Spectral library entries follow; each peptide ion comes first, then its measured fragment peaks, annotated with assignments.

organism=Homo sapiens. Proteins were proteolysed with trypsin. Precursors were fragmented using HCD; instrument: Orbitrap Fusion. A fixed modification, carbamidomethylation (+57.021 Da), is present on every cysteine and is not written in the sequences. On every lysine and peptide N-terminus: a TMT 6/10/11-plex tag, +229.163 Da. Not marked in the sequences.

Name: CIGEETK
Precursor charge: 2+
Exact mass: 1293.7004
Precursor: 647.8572
m/e, Int., ion
136.076, 0.09, 
154.262, 0.04, 
158.093, 0.07, 
160.457, 0.04, 
175.119, 0.16, 
175.156, 0.11, 
185.092, 0.15, 
188.160, 0.08, 
190.098, 0.10, 
209.141, 0.05, 
209.248, 0.04, 
226.277, 0.33, 
230.170, 1.00, whole tag
235.117, 0.05, 
237.134, 0.19, 
247.111, 0.08, 
248.180, 0.16, 
252.145, 0.76, 
255.720, 0.04, 
268.006, 0.04, 
280.165, 0.09, 
290.583, 0.05, 
298.177, 0.23, 
300.660, 0.04, 
351.215, 0.09, 
362.207, 0.19, a1
369.249, 0.06, 
376.276, 0.26, y1
390.201, 0.43, b1
397.243, 0.13, 
465.237, 0.06, 
475.292, 0.09, a2
477.323, 0.14, y2
497.178, 0.05, 
503.284, 0.12, b2
506.311, 0.11, 
516.295, 0.07, 
534.305, 0.16, 
590.306, 0.06, 
606.368, 0.18, y3
619.353, 0.08, 
630.371, 0.07, 
639.356, 0.06, 
668.768, 0.05, 
689.348, 0.16, b4
735.411, 0.07, y4
792.429, 0.19, y5
818.390, 0.11, b5
858.450, 0.05, 
905.518, 0.11, y6
1048.543, 0.06, 
1065.544, 0.12, 
1120.570, 0.06, 
1136.570, 0.21, 
1137.577, 0.46, 
$$$$
Certainty: near certain, 99%

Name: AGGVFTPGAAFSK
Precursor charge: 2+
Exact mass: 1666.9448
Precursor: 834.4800
m/e, Int., ion
120.081, 0.08, imm(F)
173.149, 0.07, 
175.156, 0.06, 
186.153, 0.04, 
188.159, 0.08, 
226.119, 0.07, int PGA
226.271, 0.21, 
230.170, 1.00, whole tag
273.212, 0.16, a1
297.155, 0.07, int PGAA
301.207, 0.23, b1
313.244, 0.04, 
358.229, 0.12, b2
376.275, 0.31, y1
387.256, 0.05, a3
390.203, 0.04, 
415.249, 0.36, b3
416.240, 0.05, 
444.224, 0.04, int PGAAF
447.311, 0.10, 
453.767, 0.04, y7²⁺
463.307, 0.29, y2
486.322, 0.43, a4
514.318, 0.55, b4
515.328, 0.09, 
518.350, 0.06, 
610.372, 0.21, y3
633.388, 0.19, a5
648.297, 0.07, 
661.385, 0.49, b5
681.414, 0.16, y4
704.433, 0.07, 
718.419, 0.17, 
734.437, 0.19, y5-H2O
744.426, 0.07, b6-H2O
749.402, 0.09, 
752.437, 0.10, y5
762.432, 0.48, b6
806.385, 0.05, 
809.474, 0.11, y6
812.466, 0.07, 
888.510, 0.04, y7-H2O
906.523, 0.98, y7
916.511, 0.06, b8
959.544, 0.06, a9
963.552, 0.04, 
965.425, 0.06, 
987.539, 0.13, b9
1007.569, 0.18, y8
1058.593, 0.10, b10
1059.580, 0.04, 
1151.517, 0.05, 
1154.634, 0.17, y9
1205.660, 0.06, b11
1222.532, 0.05, 
1310.703, 0.06, 
1367.754, 0.09, y12
1438.815, 0.05, 
1439.801, 0.06, 
1492.824, 0.04, 
1493.816, 0.04, 
1509.823, 0.08, 
1510.821, 0.27, 
1511.818, 0.29, 
$$$$
Certainty: near certain, 99%

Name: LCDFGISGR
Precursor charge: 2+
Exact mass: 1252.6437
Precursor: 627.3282
m/e, Int., ion
120.080, 0.26, imm(F)
122.902, 0.03, 
133.043, 0.07, imm(C(cam))
136.076, 0.04, 
158.092, 0.31, y1-NH3
171.112, 0.05, int GI
172.107, 0.06, 
173.149, 0.07, 
175.118, 0.46, y1
175.157, 0.04, 
186.152, 0.07, 
188.159, 0.09, 
201.123, 0.05, int IS
215.113, 0.11, y2-NH3
226.252, 0.05, 
226.282, 0.18, 
229.166, 0.04, 
230.169, 1.00, whole tag
232.140, 0.07, y2
248.180, 0.08, 
276.064, 0.07, int CD
302.145, 0.18, y3-NH3
315.259, 0.21, a1
319.171, 0.08, y3
320.124, 0.05, int DFG
343.251, 0.20, b1
376.273, 0.18, 
411.075, 0.03, 
412.200, 0.03, 
420.260, 0.05, 
436.750, 0.03, 
466.896, 0.03, 
473.322, 0.03, 
480.150, 0.08, int CDFG
489.277, 0.11, y5
503.283, 0.10, b2
515.284, 0.03, 
521.281, 0.04, 
546.322, 0.06, 
564.473, 0.03, 
565.247, 0.04, 
593.233, 0.05, 
618.312, 0.70, b3
618.822, 0.05, 
636.345, 0.72, y6
734.355, 0.04, 
737.374, 0.08, 
751.373, 0.10, y7
765.376, 0.11, b4
794.402, 0.03, a5
822.398, 0.56, b5
894.374, 0.04, y8-NH3
907.482, 0.10, 
909.426, 0.04, 
911.399, 0.22, y8
935.484, 0.11, b6
1005.517, 0.03, 
1022.523, 0.08, b7
1024.488, 0.12, 
1078.511, 0.04, 
1079.509, 0.14, 
1095.521, 0.18, 
1096.523, 0.56, 
1140.915, 0.04, 
$$$$
Certainty: near certain, 99%

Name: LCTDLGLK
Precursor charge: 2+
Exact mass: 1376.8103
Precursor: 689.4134
m/e, Int., ion
120.080, 0.12, 
133.043, 0.08, imm(C(cam))
136.076, 0.23, 
141.102, 0.05, 
158.093, 0.04, 
169.097, 0.08, 
173.150, 0.06, 
175.119, 0.11, 
175.157, 0.04, 
180.102, 0.06, 
183.076, 0.03, 
186.153, 0.05, 
188.160, 0.05, 
198.075, 0.08, 
199.070, 0.03, 
226.256, 0.04, 
226.286, 0.03, 
229.167, 0.04, 
230.170, 1.00, whole tag
248.181, 0.11, 
263.071, 0.03, 
282.182, 0.04, 
313.247, 0.03, 
315.258, 0.12, a1
343.254, 0.18, b1
376.275, 0.40, y1
377.231, 0.04, 
419.718, 0.04, 
445.257, 0.03, 
456.341, 0.03, 
473.325, 0.05, 
477.325, 0.03, 
489.360, 0.04, y2
490.319, 0.17, 
513.333, 0.03, 
521.291, 0.04, 
546.380, 0.05, y3
575.367, 0.04, 
576.352, 0.04, 
578.313, 0.24, 
585.377, 0.07, 
621.357, 0.12, 
659.466, 0.06, y4
713.381, 0.21, 
719.359, 0.15, b4
741.376, 0.38, 
759.433, 0.04, 
781.394, 0.07, 
793.426, 0.05, 
838.432, 0.04, 
881.468, 0.06, 
889.459, 0.08, b6
896.422, 0.06, 
909.466, 0.17, 
922.472, 0.03, 
974.542, 0.04, 
979.461, 0.05, 
1002.550, 0.04, b7
1035.564, 0.09, y7
1148.647, 0.05, 
1205.660, 0.04, 
1219.682, 0.06, 
1220.689, 0.15, 
1223.679, 0.26, 
$$$$
Certainty: near certain, 99%

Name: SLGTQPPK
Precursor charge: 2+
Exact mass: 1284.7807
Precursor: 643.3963
m/e, Int., ion
173.148, 0.04, 
175.119, 0.04, 
175.156, 0.05, 
176.159, 0.06, 
186.153, 0.03, 
188.159, 0.09, 
226.282, 0.03, 
229.167, 0.02, 
230.170, 0.71, whole tag
248.180, 0.17, 
269.124, 0.02, 
289.208, 0.10, a1
316.202, 0.04, 
317.201, 0.34, b1
343.255, 0.04, 
344.213, 0.02, 
375.269, 0.02, 
376.275, 0.52, y1
402.291, 0.10, a2
412.257, 0.06, 
413.254, 0.12, 
415.265, 0.06, 
416.262, 0.06, 
430.286, 0.15, b2
447.313, 0.03, 
473.327, 0.31, y2
487.306, 0.17, b3
515.337, 0.06, 
532.371, 0.03, 
544.326, 0.10, 
552.376, 0.05, 
560.357, 0.12, a4
569.375, 0.04, 
570.380, 1.00, y3
587.369, 0.03, 
588.353, 0.28, b4
605.380, 0.12, 
610.856, 0.07, 
615.399, 0.03, 
621.380, 0.02, 
634.394, 0.06, precursor-H2O²⁺
634.886, 0.08, precursor-NH3²⁺
670.401, 0.02, 
672.389, 0.05, 
675.341, 0.03, 
680.421, 0.03, 
681.412, 0.12, y4-NH3
688.418, 0.24, a5
698.410, 0.12, 
715.406, 0.02, 
716.411, 0.55, b5
774.404, 0.02, 
799.487, 0.03, y5
813.462, 0.04, b6
856.507, 0.09, y6
928.525, 0.02, 
969.593, 0.06, y7
1056.628, 0.05, 
1066.600, 0.02, 
1110.642, 0.04, 
1111.636, 0.04, 
1113.642, 0.03, 
1127.656, 0.10, 
1128.656, 0.21, 
$$$$
Certainty: near certain, 99%